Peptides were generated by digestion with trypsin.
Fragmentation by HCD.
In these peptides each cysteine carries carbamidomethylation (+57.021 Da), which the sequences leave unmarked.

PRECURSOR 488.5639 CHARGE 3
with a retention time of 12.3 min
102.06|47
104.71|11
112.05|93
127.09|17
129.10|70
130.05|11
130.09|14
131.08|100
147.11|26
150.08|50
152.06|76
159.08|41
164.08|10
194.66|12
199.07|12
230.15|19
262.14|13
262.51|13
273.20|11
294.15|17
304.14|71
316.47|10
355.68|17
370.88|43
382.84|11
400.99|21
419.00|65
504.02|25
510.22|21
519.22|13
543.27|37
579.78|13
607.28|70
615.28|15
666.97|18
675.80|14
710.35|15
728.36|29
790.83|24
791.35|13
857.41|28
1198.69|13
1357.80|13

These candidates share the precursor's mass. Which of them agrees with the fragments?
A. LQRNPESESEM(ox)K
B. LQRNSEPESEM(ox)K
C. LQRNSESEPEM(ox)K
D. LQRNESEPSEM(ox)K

Answer: D (LQRNESEPSEM(ox)K).

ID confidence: 99%
Peak assignments:
- y5^2, 304.14
- y1-18, 129.10
- y5, 607.28
- imm. E, 102.06
- y5-64, 543.27
- b6, 728.36
- b7, 857.41
- y1, 147.11
- y4, 510.22
- y2-64, 230.15
- y2, 294.15
- b6-18^2, 355.68
- b6-18, 710.35
- y11^2, 675.80
- y1-17, 130.09